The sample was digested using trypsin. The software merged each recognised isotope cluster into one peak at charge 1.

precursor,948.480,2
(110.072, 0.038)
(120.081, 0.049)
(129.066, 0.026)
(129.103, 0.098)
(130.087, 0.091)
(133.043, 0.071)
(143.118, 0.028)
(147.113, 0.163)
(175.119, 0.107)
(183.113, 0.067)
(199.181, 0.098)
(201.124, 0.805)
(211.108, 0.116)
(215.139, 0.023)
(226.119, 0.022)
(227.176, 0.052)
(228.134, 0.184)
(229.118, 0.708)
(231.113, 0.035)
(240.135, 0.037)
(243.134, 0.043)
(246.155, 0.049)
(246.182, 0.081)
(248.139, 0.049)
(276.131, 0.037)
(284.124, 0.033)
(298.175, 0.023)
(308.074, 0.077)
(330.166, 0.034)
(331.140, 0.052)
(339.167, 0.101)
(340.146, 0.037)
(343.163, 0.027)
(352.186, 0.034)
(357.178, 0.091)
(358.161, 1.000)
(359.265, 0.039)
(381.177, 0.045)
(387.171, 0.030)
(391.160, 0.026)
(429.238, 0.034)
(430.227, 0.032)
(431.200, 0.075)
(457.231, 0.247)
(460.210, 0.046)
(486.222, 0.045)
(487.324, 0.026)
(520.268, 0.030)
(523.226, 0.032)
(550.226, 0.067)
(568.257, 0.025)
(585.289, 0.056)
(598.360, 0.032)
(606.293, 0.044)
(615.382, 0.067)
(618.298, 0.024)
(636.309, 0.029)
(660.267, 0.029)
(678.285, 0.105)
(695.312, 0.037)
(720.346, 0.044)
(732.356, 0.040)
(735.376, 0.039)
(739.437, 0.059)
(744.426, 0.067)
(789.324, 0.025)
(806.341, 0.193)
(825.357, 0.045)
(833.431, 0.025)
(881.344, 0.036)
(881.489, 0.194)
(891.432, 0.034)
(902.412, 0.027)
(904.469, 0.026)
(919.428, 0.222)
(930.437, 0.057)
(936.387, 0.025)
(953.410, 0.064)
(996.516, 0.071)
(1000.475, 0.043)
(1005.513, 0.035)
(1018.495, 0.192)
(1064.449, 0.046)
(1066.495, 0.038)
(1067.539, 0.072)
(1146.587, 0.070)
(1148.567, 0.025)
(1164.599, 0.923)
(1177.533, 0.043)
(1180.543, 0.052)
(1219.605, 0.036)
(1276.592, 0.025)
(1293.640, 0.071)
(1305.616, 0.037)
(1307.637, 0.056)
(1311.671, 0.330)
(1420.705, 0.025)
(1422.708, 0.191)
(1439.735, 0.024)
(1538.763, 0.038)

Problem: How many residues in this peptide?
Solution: Number of residues: 16.

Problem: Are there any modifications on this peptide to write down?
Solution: The answer is no.

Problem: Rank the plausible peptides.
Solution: {"DIEVQFPADHEQQLVK": "almost certain"}

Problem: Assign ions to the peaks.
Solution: 110.072 = imm H; 120.081 = imm F; 129.103 = y1-H2O; 130.087 = y1-NH3; 147.113 = y1; 201.124 = a2; 211.108 = b2-H2O; 215.139 = internal IE-CO; 228.134 = internal VQ; 229.118 = b2; 243.134 = internal IE; 246.182 = y2; 284.124 = internal PAD; 330.166 = a3; 339.167 = internal EVQ-H2O; 340.146 = b3-H2O; 357.178 = internal EVQ; 358.161 = b3; 359.265 = y3; 429.238 = a4; 457.231 = b4; 487.324 = y4; 523.226 = internal HEQQ; 550.226 = internal PADHE; 568.257 = b5-NH3; 585.289 = b5; 598.360 = y5-NH3; 615.382 = y5; 678.285 = internal PADHEQ; 732.356 = b6; 744.426 = y6; 881.489 = y7; 996.516 = y8; 1067.539 = y9; 1146.587 = y10-H2O; 1164.599 = y10; 1311.671 = y11; 1422.708 = y12-NH3; 1439.735 = y12